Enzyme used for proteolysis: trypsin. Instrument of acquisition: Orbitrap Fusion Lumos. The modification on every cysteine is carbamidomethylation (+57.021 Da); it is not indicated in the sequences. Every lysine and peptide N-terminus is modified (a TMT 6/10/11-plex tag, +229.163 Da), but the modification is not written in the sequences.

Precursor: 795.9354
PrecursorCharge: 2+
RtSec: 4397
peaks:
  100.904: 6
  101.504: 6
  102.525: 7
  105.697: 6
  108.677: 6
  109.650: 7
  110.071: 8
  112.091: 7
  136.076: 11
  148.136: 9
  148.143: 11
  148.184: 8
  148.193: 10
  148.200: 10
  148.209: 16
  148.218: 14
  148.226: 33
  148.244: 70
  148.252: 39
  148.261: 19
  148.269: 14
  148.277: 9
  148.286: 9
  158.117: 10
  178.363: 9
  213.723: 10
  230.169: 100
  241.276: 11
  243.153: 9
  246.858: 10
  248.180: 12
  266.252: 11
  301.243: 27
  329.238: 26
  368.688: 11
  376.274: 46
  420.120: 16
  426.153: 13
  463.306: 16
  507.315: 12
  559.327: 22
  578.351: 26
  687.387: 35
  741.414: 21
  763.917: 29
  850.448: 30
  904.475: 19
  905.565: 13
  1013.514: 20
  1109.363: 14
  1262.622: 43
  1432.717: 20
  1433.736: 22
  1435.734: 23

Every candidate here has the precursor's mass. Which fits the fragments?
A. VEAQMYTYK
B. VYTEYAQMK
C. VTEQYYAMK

Selected: C, VTEQYYAMK.

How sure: high, 99%
Explained peaks: 136.076 imm. Y, 230.169 intact tag, 301.243 a1, 329.238 b1, 376.274 y1, 507.315 y2, 559.327 b3, 578.351 y3, 687.387 b4, 741.414 y4, 850.448 b5, 904.475 y5, 1013.514 b6, 1262.622 y8